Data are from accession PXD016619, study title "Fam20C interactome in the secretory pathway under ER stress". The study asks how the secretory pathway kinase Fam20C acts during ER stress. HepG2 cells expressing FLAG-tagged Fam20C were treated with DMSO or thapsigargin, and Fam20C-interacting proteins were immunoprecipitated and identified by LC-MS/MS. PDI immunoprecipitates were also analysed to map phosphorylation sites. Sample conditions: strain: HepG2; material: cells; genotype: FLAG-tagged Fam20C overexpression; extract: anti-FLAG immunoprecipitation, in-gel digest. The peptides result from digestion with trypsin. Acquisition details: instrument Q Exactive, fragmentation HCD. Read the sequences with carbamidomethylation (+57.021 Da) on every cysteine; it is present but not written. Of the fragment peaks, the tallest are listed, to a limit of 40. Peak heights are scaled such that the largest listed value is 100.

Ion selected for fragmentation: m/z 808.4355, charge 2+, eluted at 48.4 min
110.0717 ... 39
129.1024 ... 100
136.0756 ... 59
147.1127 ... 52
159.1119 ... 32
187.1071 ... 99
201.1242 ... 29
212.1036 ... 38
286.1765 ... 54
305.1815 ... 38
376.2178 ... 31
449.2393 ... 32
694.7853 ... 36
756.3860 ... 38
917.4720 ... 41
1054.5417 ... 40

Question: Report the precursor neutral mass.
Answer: 1614.856 Da, the result of (m/z minus 1.00728) times 2.

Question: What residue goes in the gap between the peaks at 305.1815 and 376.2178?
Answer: Difference 71.0363, in line with alanine (A) (residue mass 71.0371).

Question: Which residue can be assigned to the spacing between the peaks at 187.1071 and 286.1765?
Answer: Gap: 99.0694 | Match: valine (V) | Residue mass: 99.0684

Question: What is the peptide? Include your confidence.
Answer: {"SVVYIHGGGWALASAK": "99%"}

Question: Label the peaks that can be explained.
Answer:
147.1127	y1
305.1815	y3
376.2178	y4
1054.5417	y11
187.1071	b2
286.1765	b3
449.2393	b4
129.1024	y1-H2O
201.1242	y2-NH3
159.1119	a2
110.0717	Imm-H
136.0756	Imm-Y

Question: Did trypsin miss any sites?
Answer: The peptide contains none.

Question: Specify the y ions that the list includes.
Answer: y1, y3, y4 and y11.